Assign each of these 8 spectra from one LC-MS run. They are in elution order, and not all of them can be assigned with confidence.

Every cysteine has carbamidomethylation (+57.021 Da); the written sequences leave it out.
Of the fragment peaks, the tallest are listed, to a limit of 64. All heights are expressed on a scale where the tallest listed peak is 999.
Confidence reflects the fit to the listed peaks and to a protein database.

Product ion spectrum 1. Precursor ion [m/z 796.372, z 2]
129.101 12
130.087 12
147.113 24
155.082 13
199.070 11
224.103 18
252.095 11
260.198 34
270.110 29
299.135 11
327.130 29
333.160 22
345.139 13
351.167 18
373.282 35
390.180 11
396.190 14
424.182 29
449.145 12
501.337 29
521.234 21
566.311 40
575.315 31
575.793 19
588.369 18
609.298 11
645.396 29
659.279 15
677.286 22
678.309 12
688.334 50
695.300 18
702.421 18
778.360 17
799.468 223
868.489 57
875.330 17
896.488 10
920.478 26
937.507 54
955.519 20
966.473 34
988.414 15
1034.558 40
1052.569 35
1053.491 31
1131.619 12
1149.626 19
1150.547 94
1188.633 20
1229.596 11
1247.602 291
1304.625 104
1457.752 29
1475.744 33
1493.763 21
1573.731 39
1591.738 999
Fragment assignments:
| m/z | ion |
|---|---|
| 129.101 | y1-H2O |
| 130.087 | y1-NH3 |
| 147.113 | y1 |
| 155.082 | internal GP |
| 199.070 | b2-H2O |
| 260.198 | y2 |
| 270.110 | b3-H2O |
| 299.135 | internal PGGS |
| 327.130 | b4-H2O |
| 345.139 | b4 |
| 373.282 | y3 |
| 424.182 | b5-H2O |
| 449.145 | internal PPSS[+79.9663] |
| 501.337 | y5 |
| 521.234 | b6-H2O |
| 575.315 | y13-H3PO4++ |
| 588.369 | y6 |
| 645.396 | y7 |
| 688.334 | y15++ |
| 695.300 | b8-H3PO4 |
| 702.421 | y8 |
| 799.468 | y9 |
| 868.489 | y10-H3PO4 |
| 955.519 | y11-H3PO4 |
| 966.473 | y10 |
| 1052.569 | y12-H3PO4 |
| 1053.491 | y11 |
| 1149.626 | y13-H3PO4 |
| 1150.547 | y12 |
| 1229.596 | y13-H2O |
| 1247.602 | y13 |
| 1304.625 | y14 |
| 1591.738 | parent |
Candidates, best first:
1. ESAGPPSS[+79.9663]PGGSGALLK, probability 0.98
Modified residues: phosphorylation on S8; Bonds covered: 14 of 16

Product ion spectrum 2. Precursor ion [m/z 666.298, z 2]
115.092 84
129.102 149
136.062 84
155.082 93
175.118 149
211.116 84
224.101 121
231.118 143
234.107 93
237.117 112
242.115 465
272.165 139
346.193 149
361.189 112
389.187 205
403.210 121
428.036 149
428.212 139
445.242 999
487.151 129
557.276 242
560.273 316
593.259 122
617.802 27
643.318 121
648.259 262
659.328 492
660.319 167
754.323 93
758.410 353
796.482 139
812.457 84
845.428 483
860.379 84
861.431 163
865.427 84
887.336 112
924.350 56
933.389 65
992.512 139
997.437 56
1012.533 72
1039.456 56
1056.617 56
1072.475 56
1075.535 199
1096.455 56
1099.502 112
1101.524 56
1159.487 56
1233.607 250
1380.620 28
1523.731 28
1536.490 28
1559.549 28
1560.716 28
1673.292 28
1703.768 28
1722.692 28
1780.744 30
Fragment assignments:
| m/z | ion |
|---|---|
| 129.102 | y1-H2O |
| 242.115 | b3-H3PO4 |
| 389.187 | b4-H3PO4 |
| 428.212 | y4-NH3 |
| 445.242 | y4 |
| 487.151 | b4 |
| 560.273 | y5 |
| 659.328 | y6 |
| 754.323 | b7-H2O |
| 758.410 | y7 |
| 845.428 | y8 |
| 992.512 | y9 |
| 1075.535 | y10-H3PO4 |
Candidates, best first:
1. SAT[+79.9663]FSVVDPNSK, probability 0.70
2. S[+79.9663]ATFSVVDPNSK, probability 0.25

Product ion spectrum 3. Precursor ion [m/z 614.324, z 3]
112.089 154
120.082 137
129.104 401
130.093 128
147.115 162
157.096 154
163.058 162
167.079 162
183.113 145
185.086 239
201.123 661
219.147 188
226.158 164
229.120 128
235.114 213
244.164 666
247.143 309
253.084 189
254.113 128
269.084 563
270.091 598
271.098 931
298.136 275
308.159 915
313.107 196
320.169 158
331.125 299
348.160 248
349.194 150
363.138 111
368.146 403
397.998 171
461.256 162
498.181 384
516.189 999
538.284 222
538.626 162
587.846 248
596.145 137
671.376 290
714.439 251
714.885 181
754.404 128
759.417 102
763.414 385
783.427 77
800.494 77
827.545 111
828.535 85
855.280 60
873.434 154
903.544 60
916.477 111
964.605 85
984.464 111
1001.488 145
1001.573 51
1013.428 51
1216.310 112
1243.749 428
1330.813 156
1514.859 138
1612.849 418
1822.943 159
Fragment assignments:
| m/z | ion |
|---|---|
| 129.104 | y1-H2O |
| 147.115 | y1 |
| 201.123 | a2 |
| 226.158 | y2-H2O |
| 229.120 | b2 |
| 244.164 | y2 |
| 298.136 | b3-H2O |
| 671.376 | y11++ |
| 714.439 | y6 |
| 714.885 | y12++ |
| 754.404 | y13-H2O++ |
| 763.414 | y13++ |
| 827.545 | y7 |
| 964.605 | y8 |
| 1243.749 | y11-H3PO4 |
| 1330.813 | y12-H3PO4 |
| 1514.859 | y14-H3PO4 |
| 1612.849 | y14 |
Candidates, best first:
1. EVSPSPS[+79.9663]LHIQTIKPK, probability 0.90
2. EVSPS[+79.9663]PSLHIQTIKPK, probability 0.05
Modified residues: phosphorylation on S7; Bonds covered: 9 of 15

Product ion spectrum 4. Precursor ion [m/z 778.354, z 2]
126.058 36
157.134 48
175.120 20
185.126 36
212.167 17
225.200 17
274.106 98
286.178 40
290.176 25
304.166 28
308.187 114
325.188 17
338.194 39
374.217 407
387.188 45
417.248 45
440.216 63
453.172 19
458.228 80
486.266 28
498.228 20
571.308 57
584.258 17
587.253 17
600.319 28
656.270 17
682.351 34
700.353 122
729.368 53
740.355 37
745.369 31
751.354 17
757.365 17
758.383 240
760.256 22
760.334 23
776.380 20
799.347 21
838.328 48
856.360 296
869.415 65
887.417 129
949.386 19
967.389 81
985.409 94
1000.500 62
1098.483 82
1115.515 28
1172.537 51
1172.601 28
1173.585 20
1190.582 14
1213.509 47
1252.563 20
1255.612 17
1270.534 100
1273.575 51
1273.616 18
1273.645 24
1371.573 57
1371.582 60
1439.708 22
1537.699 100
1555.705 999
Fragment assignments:
| m/z | ion |
|---|---|
| 157.134 | a2 |
| 175.120 | y1 |
| 185.126 | b2 |
| 274.106 | internal TGD |
| 286.178 | b3 |
| 304.166 | y2 |
| 325.188 | b4-H2O |
| 387.188 | internal LTGD |
| 417.248 | y3 |
| 440.216 | b5-H2O |
| 458.228 | b5 |
| 486.266 | y4-H3PO4 |
| 571.308 | b6 |
| 600.319 | y5-H3PO4 |
| 682.351 | b7-H2O |
| 700.353 | b7 |
| 729.368 | parent-H3PO4++ |
| 757.365 | b8 |
| 758.383 | y7-H3PO4 |
| 799.347 | y6 |
| 856.360 | y7 |
| 887.417 | y8-H3PO4 |
| 967.389 | y8-H2O |
| 985.409 | y8 |
| 1000.500 | y9-H3PO4 |
| 1098.483 | y9 |
| 1115.515 | y10-H3PO4 |
| 1172.537 | y11-H3PO4 |
| 1213.509 | y10 |
| 1252.563 | b12 |
| 1270.534 | y11 |
| 1273.616 | y12-H3PO4 |
| 1371.582 | y12 |
| 1555.705 | parent |
Candidates, best first:
1. ALTGDLEGTNS[+79.9663]LER, probability 0.95
Modified residues: phosphorylation on S11; Bonds covered: 10 of 13

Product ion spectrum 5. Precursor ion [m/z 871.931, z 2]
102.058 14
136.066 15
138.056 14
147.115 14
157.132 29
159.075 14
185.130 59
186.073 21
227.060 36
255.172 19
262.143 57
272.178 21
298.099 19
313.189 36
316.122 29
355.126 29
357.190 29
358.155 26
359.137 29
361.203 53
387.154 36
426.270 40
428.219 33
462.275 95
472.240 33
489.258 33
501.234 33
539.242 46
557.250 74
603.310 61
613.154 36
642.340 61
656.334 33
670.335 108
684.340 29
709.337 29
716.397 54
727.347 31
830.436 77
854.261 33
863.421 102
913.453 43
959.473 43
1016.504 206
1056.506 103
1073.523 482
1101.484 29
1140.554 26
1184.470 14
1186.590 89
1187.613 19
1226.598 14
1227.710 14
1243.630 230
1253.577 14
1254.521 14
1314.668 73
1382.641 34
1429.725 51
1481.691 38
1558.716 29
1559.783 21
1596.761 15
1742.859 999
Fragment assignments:
| m/z | ion |
|---|---|
| 147.115 | y1 |
| 157.132 | a2 |
| 185.130 | b2 |
| 262.143 | y2 |
| 361.203 | y3 |
| 472.240 | y4-NH3 |
| 489.258 | y4 |
| 539.242 | b6-H2O |
| 557.250 | b6 |
| 603.310 | y5 |
| 670.335 | b7 |
| 716.397 | y6 |
| 830.436 | y7 |
| 863.421 | parent-NH3++ |
| 959.473 | y8 |
| 1016.504 | y9 |
| 1056.506 | y10-NH3 |
| 1073.523 | y10 |
| 1140.554 | b12 |
| 1186.590 | y11 |
| 1226.598 | y12-NH3 |
| 1243.630 | y12 |
| 1314.668 | y13 |
| 1382.641 | b14 |
| 1558.716 | y15 |
| 1596.761 | b16 |
| 1742.859 | parent |
Candidates, best first:
1. ALEDAGLGGENLNQVDK, probability 0.99
Modified residues: none; Bonds covered: 14 of 16

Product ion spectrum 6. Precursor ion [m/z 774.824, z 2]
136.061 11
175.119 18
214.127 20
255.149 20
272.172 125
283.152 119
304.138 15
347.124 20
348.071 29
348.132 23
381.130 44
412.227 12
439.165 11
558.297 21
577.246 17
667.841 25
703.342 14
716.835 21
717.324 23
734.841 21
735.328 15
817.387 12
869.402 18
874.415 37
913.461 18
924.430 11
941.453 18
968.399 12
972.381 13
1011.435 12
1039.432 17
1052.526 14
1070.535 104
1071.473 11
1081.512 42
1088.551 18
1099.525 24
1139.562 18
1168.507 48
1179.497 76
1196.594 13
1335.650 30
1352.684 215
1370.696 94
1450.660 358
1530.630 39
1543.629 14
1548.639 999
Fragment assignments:
| m/z | ion |
|---|---|
| 175.119 | y1 |
| 214.127 | b2 |
| 255.149 | y2-NH3 |
| 272.172 | y2 |
| 283.152 | b3-H3PO4 |
| 381.130 | b3 |
| 412.227 | y4-H3PO4 |
| 439.165 | y3 |
| 577.246 | b5 |
| 703.342 | y7-H3PO4 |
| 817.387 | y8-H3PO4 |
| 874.415 | y9-H3PO4 |
| 941.453 | b10-H3PO4 |
| 968.399 | b9 |
| 972.381 | y9 |
| 1011.435 | a10 |
| 1039.432 | b10 |
| 1070.535 | y11-H3PO4 |
| 1071.473 | y10 |
| 1168.507 | y11 |
| 1179.497 | b12-H3PO4 |
| 1548.639 | parent |
Candidates, best first:
1. RGS[+79.9663]PVGNGYAAS[+79.9663]PR, probability 0.99
Modified residues: phosphorylation on S3 and phosphorylation on S12; Bonds covered: 9 of 13

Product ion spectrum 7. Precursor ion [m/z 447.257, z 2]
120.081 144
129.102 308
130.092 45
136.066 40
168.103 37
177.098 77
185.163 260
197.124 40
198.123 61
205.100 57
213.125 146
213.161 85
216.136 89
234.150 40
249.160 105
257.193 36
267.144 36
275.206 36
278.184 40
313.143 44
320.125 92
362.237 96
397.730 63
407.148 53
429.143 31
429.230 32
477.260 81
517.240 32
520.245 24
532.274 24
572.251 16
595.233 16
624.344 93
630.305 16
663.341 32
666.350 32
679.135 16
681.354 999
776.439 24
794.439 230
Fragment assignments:
| m/z | ion |
|---|---|
| 120.081 | immonium F |
| 129.102 | y1-H2O |
| 185.163 | a2 |
| 213.161 | b2 |
| 275.206 | y2 |
| 320.125 | internal GFD |
| 362.237 | y3 |
| 397.730 | y7++ |
| 477.260 | y4 |
| 532.274 | b5 |
| 624.344 | y5 |
| 663.341 | y6-H2O |
| 681.354 | y6 |
| 776.439 | y7-H2O |
| 794.439 | y7 |
Candidates, best first:
1. VLGFDSKK, probability 0.99
Modified residues: none; Bonds covered: 6 of 7

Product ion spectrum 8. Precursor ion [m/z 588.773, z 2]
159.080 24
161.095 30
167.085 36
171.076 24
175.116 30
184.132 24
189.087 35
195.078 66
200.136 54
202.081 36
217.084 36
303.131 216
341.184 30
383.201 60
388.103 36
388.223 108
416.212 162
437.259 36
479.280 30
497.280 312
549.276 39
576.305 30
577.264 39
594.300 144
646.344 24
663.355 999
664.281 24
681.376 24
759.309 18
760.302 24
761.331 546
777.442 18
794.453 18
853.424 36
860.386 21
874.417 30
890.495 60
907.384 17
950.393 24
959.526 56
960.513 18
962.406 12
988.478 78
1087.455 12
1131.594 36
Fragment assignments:
| m/z | ion |
|---|---|
| 161.095 | a2 |
| 171.076 | b2-H2O |
| 175.116 | y1 |
| 189.087 | b2 |
| 202.081 | internal SN |
| 303.131 | b3 |
| 383.201 | y3-NH3 |
| 416.212 | b4 |
| 497.280 | y4 |
| 663.355 | y6-H3PO4 |
| 664.281 | y5 |
| 759.309 | b7-H2O |
| 760.302 | b7-NH3 |
| 761.331 | y6 |
| 874.417 | y7 |
| 890.495 | y8-H3PO4 |
Candidates, best first:
1. TSNIPS[+79.9663]PPQR, probability 0.99
Modified residues: phosphorylation on S6; Bonds covered: 6 of 9

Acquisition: The digestion used trypsin. Instrument for these spectra: TripleTOF 5600.